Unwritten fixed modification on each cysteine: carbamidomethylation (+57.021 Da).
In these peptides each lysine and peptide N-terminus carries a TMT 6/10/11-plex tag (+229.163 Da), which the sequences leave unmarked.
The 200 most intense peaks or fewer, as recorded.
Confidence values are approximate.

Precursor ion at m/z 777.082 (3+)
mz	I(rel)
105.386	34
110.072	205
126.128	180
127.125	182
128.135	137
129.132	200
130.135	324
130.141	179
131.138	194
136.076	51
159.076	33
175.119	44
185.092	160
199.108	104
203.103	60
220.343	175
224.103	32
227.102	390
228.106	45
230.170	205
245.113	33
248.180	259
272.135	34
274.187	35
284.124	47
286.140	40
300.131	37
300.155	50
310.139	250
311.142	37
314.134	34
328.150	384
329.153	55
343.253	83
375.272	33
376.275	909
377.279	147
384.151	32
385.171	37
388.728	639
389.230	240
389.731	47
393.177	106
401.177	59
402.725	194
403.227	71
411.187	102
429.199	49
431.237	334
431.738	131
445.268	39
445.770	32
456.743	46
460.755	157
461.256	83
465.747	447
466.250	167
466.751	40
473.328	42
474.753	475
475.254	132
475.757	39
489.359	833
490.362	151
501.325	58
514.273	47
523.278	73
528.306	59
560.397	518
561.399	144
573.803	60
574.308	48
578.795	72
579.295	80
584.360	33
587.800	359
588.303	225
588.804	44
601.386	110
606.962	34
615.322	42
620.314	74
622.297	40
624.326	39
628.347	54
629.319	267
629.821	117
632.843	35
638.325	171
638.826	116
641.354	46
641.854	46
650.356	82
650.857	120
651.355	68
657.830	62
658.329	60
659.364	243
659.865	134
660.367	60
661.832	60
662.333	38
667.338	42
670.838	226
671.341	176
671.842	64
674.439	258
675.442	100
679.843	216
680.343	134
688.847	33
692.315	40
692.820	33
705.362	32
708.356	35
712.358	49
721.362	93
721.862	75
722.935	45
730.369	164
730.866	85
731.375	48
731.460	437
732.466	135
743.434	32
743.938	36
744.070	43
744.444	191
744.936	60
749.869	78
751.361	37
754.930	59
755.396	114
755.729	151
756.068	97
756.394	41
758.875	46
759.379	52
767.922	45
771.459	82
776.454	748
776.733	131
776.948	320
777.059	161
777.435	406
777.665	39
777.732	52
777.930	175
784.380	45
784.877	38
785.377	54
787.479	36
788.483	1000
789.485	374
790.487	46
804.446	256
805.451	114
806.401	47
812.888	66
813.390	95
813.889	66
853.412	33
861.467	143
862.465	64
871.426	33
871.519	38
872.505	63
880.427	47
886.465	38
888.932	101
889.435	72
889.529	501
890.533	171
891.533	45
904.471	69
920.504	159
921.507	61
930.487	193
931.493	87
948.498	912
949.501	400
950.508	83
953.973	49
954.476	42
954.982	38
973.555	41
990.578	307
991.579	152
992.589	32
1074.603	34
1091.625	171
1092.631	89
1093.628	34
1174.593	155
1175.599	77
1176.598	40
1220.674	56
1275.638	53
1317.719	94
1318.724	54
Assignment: IGTM(ox)GYGSPETTTGGNALK [fairly confident, 90%]
Modified residues: oxidation on M4; Chemical formula: C94[13C]8H167N23[15N]2O34S; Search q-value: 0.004; Protein's organism: Oceanidesulfovibrio marinus; Observed mass: 2328.224 Da
What each peak is:
788.483,y6
948.498,b8-CH4SO
376.275,y1
489.359,y2
560.397,y3
889.529,y7
731.460,y5
949.501,b8-CH4SO isotope
328.150,internal-PET
789.485,y6 isotope
130.135,reporter ion
990.578,y8
674.439,y4
804.446,b6-CH4SO
310.139,internal-PET-H2O
659.364,y11²⁺
230.170,cleaved tag
129.132,reporter ion
131.138,reporter ion
127.125,reporter ion
126.128,reporter ion
130.141,reporter ion
1091.625,y9
890.533,y7 isotope
1174.593,b10-CH4SO
991.579,y8 isotope
490.362,y2 isotope
377.279,y1 isotope
561.399,y3 isotope
861.467,b7-CH4SO
128.135,reporter ion
732.466,y5 isotope
659.865,y11²⁺ isotope
650.857,y11-NH3²⁺
805.451,b6-CH4SO isotope
675.442,y4 isotope
1317.719,y11
1092.631,y9 isotope
343.253,b1
950.508,b8-CH4SO 2nd isotope
650.356,y11-H2O²⁺
771.459,y6-NH3
1175.599,b10-CH4SO isotope
651.355,y11-NH3²⁺ isotope
862.465,b7-CH4SO isotope
872.505,y7-NH3
660.367,y11²⁺ 2nd isotope
501.325,b3
1220.674,y10
329.153,internal-PET isotope
1318.724,y11 isotope
1275.638,b11-CH4SO
136.076,Imm-Y
429.199,internal-PETT
790.487,y6 2nd isotope
891.533,y7 2nd isotope
473.328,a3
973.555,y8-NH3
1176.598,b10-CH4SO 2nd isotope
445.268,y7²⁺
871.519,y7-H2O
311.142,internal-PET-H2O isotope
300.131,internal-GGNA
1074.603,y9-NH3
314.134,internal-SPE
1093.628,y9 2nd isotope
584.360,b4-CH4SO
992.589,y8 2nd isotope
445.770,y7²⁺ isotope

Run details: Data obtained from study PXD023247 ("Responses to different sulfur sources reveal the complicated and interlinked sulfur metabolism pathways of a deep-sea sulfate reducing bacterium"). The sample originates from Oceanidesulfovibrio marinus. The sample: run type: fraction series; strain: CS1; material: cells. Protease: trypsin. Instrument: Q Exactive Plus, HCD.